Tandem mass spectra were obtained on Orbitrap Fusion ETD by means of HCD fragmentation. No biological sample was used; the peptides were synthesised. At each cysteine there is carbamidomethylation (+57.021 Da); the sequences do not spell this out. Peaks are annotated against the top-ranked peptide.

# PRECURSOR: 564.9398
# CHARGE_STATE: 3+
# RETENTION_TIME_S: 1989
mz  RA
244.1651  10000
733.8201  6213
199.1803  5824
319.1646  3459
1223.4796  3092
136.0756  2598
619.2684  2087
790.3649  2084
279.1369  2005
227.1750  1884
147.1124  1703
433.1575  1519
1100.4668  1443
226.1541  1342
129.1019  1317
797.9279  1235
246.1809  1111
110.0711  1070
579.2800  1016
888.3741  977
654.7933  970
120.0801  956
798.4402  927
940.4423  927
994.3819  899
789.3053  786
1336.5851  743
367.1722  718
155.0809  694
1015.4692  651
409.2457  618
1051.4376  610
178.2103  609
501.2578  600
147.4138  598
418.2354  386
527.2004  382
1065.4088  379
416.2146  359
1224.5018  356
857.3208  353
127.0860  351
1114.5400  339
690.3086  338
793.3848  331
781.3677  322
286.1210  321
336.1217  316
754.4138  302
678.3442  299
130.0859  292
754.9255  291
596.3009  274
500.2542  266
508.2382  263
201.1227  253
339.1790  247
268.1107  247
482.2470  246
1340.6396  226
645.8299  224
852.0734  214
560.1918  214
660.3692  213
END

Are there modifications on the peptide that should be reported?
No modification to report.

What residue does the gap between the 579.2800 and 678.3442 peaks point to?
The residue mass of valine (V) is 99.0684, which matches the gap of 99.0642.

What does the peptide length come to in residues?
Its length is 15 residues.

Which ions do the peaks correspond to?
m/z 110.0711: imm H
m/z 120.0801: imm F
m/z 129.1019: y1-18
m/z 130.0859: y1-17
m/z 136.0756: imm Y
m/z 147.1124: y1
m/z 199.1803: a2
m/z 201.1227: internal LS
m/z 226.1541: y2-18
m/z 227.1750: b2
m/z 244.1651: y2
m/z 336.1217: internal YGD
m/z 367.1722: internal SAAH
m/z 416.2146: y4
m/z 508.2382: b9(2+)
m/z 560.1918: internal HCFD
m/z 579.2800: y5
m/z 619.2684: y10(2+)
m/z 654.7933: y11(2+)
m/z 678.3442: y6
m/z 690.3086: y12(2+)
m/z 733.8201: y13(2+)
m/z 781.3677: y14-18(2+)
m/z 790.3649: y14(2+)
m/z 793.3848: y7
m/z 940.4423: y8
m/z 1015.4692: b9
m/z 1100.4668: y9
m/z 1114.5400: b10

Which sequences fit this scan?
1. LLSAAHCFDVYGDPK: 99%